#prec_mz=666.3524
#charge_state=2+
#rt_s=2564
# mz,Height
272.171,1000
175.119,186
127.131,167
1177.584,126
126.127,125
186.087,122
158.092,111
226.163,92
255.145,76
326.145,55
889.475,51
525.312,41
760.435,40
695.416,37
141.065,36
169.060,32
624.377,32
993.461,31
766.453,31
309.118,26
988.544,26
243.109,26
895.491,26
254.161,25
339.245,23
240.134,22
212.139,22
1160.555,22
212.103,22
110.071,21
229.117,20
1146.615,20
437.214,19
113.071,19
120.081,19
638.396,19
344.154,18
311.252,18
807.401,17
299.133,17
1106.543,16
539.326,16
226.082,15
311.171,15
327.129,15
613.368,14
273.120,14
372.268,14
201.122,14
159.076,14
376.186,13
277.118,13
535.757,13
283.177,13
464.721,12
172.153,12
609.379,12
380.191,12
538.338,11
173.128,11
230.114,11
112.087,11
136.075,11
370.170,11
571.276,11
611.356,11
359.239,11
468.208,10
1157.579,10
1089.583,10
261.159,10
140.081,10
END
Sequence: NAGTVEFLLDPR - 99%
Modifications: none
Theoretical neutral mass: 1330.6881 Da
Mass error: +1.6 ppm
Explained intensity: 64%
Cleavages seen: 8 of 11
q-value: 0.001
Protein match: Pyruvate carboxylase (KCV87_26065, A0AA45R2K7)
Location: 270-281
Protein's organism: Actinosynnema pretiosum
Measured neutral mass: 1330.690 Da
Stretches of unproven order: N1-A2, L8-D10
Peak labels: 112.087: imm(R-NH3), 120.081: imm(F), 141.065: int GT-H2O, 158.092: a2, 159.076: int GT, 169.060: b2-NH3, 173.128: int TV-CO, 175.119: y1, 186.087: b2, 201.122: int TV, 212.103: int AGT-H2O, 226.082: b3-NH3, 229.117: int VE, 230.114: int AGT, 243.109: b3, 254.161: y2-H2O, 255.145: y2-NH3, 261.159: int FL, 272.171: y2, 277.118: int EF, 326.145: b4-H2O, 327.129: b4-NH3, 344.154: b4, 370.170: y3-NH3, 376.186: int VEF, 613.368: y5, 760.435: y6, 889.475: y7, 988.544: y8, 1089.583: y9, 1146.615: y10, 1157.579: b11

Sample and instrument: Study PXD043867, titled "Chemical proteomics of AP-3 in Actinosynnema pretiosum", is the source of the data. Sample: Actinosynnema pretiosum. The sample was digested using trypsin. Acquired on Orbitrap Fusion Lumos with HCD.